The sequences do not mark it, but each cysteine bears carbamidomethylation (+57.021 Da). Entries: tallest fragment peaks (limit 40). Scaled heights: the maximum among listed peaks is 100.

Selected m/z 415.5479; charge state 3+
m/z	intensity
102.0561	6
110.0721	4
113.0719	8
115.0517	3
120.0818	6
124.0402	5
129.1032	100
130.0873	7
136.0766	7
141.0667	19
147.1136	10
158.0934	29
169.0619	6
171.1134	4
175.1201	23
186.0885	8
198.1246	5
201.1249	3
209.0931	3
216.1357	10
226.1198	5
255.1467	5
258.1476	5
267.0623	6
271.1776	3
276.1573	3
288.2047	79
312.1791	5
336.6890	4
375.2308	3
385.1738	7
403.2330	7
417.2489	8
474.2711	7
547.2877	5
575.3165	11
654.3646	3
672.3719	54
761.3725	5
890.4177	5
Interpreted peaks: y1 at 175.1201; y2 at 288.2047; y3 at 403.2330; y4 at 474.2711; y5 at 575.3165; y6 at 672.3719; y6++ at 336.6890; b2 at 186.0885; y2-NH3 at 271.1776; y6-H2O at 654.3646; b2-NH3 at 169.0619; a2 at 158.0934; SK-H2O internal at 198.1246; SK internal at 216.1357; PTAD internal at 385.1738
Leading candidate: NAN(deam)GSKPTADIR (90%)
PTMs: deamidation on N3 | Molecular formula: C50H85N17O20 | Monoisotopic mass: 1243.6157 Da | Explained intensity: 52% | Source protein: Succinate dehydrogenase [ubiquinone] flavoprotein subunit, mitochondrial (SDH12, Q5A1E8) | Location: 495-506 | Species: Candida albicans | Precursor neutral mass: 1243.622 Da | Order not fixed by the main ion series: N1-A2, N3-K6

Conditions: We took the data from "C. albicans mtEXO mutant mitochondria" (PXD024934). Origin (species): Candida albicans. Proteins were cut into peptides with trypsin. Setup: LTQ Orbitrap Elite, HCD.